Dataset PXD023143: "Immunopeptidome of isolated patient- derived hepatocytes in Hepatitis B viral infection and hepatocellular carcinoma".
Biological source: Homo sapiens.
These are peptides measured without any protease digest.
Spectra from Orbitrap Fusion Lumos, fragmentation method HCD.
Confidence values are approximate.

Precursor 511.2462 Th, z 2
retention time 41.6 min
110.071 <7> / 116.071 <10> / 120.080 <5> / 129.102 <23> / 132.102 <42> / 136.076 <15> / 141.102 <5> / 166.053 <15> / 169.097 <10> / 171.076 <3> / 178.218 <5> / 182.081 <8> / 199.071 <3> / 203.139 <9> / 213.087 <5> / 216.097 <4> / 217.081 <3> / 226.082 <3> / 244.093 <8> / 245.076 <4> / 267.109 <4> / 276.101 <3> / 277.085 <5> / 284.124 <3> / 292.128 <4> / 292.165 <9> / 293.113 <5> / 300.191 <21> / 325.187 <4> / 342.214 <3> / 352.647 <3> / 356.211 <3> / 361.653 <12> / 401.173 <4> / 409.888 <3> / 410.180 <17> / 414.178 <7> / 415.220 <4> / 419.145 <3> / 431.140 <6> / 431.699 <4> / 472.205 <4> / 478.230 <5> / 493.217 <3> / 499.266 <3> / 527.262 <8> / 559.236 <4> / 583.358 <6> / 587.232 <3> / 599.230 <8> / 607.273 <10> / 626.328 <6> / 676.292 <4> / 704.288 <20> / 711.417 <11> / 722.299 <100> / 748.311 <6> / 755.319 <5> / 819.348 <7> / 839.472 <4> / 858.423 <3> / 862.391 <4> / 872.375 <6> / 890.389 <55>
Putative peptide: YKADEDPAL - 99%
Mods: none; Calculated monoisotopic mass: 1020.4764 Da; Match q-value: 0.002; From protein: Phosphatidylinositol transfer protein beta isoform (PITPNB, P48739); Residues: 154-162; Measured neutral mass: 1020.478 Da; Residues the ladder does not order: A3-D4
Ion assignments:
b_6 722.299
b_8 890.389
y_1 132.102
y_3 300.191
b_6-H2O 704.288
b_7++ 410.180
immonium Y 136.076
b_6++ 361.653
b_5 607.273
int PA 169.097
b_2 292.165
y_2 203.139
b_7 819.348
b_8-H2O 872.375
int ADED 431.140
int DP 213.087
b_4 478.230
int PA-CO 141.102
a_8 862.391
y_4 415.220
b_7-H2O++ 401.173
int DE 245.076
int DPA 284.124
y_8 858.423
b_6-H2O++ 352.647
int DE-CO 217.081